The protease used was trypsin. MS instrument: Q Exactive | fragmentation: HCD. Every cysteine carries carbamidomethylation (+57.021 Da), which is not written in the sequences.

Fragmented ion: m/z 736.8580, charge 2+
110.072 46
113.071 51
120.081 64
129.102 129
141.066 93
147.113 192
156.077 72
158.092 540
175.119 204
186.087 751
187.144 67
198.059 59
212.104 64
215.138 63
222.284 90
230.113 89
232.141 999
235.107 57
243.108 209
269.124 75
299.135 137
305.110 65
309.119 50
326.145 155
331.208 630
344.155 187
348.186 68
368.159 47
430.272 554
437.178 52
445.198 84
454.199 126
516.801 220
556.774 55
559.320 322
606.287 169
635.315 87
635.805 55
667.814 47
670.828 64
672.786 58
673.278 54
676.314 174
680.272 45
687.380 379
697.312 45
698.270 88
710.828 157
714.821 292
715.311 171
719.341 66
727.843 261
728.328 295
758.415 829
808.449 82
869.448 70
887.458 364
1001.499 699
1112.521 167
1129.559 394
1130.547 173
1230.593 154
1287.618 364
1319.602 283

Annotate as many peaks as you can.
y1 +R (175.119); y2 +G (232.141); y3 +V (331.208); y4 +V (430.272); y5 +E (559.320); y6 +Q (687.380); y7 +A (758.415); y8 +E (887.458); y9 +N (1001.499); y10 +Q (1129.559); y12 +GT (1287.618); b2 +NA (186.087); b3 +G (243.108); b4 +T (344.155); y8-H2O (869.448); y10-NH3 (1112.521); y10-NH3++ (556.774); y12-H2O++ (635.315); y12-NH3++ (635.805); y13-H2O++ (670.828); b4-H2O (326.145); b5-H2O (454.199); b7-NH3 (698.270); a2 (158.092); internal-TQ-H2O (212.104); internal-TQ (230.113)

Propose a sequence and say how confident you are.
NAGTQNEAQEVVGR (99%)

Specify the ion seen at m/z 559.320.
m/z 559.320 is y5: the last 5 residues (EVVGR), charge 1+.

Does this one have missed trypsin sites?
Zero.

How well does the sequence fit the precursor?
Calculation gives m/z 736.8580, hence an error of -0.1 ppm.

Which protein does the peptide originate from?
Uncharacterized protein (PSYICH_LOCUS3620, A0A9P0GAH5), residues 91 to 104; it is shared, with other genes numbering 2.